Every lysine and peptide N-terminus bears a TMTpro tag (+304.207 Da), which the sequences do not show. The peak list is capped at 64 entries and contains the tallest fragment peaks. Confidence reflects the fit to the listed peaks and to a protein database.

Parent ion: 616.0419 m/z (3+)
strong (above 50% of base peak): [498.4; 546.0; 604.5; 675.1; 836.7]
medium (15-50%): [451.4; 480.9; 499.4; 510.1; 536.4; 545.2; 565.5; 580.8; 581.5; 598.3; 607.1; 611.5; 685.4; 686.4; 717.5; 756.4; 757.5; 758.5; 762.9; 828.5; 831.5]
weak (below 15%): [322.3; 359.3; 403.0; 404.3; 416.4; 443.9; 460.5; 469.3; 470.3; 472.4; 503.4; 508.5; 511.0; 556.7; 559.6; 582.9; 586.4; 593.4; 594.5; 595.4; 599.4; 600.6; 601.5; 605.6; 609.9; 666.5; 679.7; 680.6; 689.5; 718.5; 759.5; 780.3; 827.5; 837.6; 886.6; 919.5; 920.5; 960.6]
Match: VSLLNEQFLPLIR
Confidence: near certain
Modifications: only the fixed ones; Mass error: -0.5 ppm; Explained intensity: 54%; Bond coverage: 10 of 12; Protein match: HEAT repeat-containing protein 1 (HEATR1, Q9H583); Location: 418-430; Protein's organism: Homo sapiens; Measured neutral mass: 1845.104 Da; Order not fixed by the main ion series: S2-L3, P10-L11
Peak annotations: 498.4 y4 | 611.5 y5 | 758.5 y6 | 886.6 y7 | 443.9 y7(2+) | 508.5 y8(2+) | 565.5 y9(2+) | 404.3 b1 | 604.5 b3 | 717.5 b4 | 831.5 b5 | 960.6 b6 | 480.9 b6(2+) | 545.2 b7(2+) | 675.1 b9(2+) | 780.3 b11(2+) | 836.7 b12(2+) | 593.4 y5-H2O | 594.5 y5-NH3 | 586.4 b3-H2O | 689.5 a4 | 499.4 y4 13C | 605.6 b3 13C | 718.5 b4 13C | 759.5 y6 13C

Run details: The sample derives from Homo sapiens. Recorded for this sample: strain: HEK293T; material: cultured cells; extract: AHA-labelled newly synthesized proteins, streptavidin enrichment. Proteins were cut into peptides with trypsin. MS instrument: Orbitrap Fusion Lumos | fragmentation: CID. The fragment scans are low resolution (about ±0.5 m/z).